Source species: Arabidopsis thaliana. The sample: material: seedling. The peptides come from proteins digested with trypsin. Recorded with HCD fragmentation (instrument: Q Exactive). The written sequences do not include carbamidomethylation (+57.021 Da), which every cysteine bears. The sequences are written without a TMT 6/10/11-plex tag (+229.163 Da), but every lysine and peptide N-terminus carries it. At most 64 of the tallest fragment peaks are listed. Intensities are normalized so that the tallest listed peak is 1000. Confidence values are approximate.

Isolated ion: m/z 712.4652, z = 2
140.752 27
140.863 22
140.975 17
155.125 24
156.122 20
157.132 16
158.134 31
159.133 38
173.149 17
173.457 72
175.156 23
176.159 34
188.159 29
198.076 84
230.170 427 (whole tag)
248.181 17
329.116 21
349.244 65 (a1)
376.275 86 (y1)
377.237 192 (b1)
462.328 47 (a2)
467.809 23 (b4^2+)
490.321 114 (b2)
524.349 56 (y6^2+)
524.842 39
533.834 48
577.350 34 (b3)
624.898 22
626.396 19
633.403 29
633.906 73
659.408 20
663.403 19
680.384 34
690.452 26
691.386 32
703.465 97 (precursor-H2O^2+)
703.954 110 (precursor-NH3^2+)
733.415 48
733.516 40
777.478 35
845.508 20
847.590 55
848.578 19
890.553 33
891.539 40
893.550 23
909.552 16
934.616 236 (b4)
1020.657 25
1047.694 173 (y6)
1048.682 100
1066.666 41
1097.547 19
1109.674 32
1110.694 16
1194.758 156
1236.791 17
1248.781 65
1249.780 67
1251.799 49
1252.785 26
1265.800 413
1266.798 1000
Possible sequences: {"FLSKGGK": 0.85}
Chemical formula: C58[13C]12H117N12[15N]3O15 | Calculated mass: 1422.9167 Da | Explained intensity: 34% | Bonds covered: 5 of 6 | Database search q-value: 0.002 | Observed mass: 1422.916 Da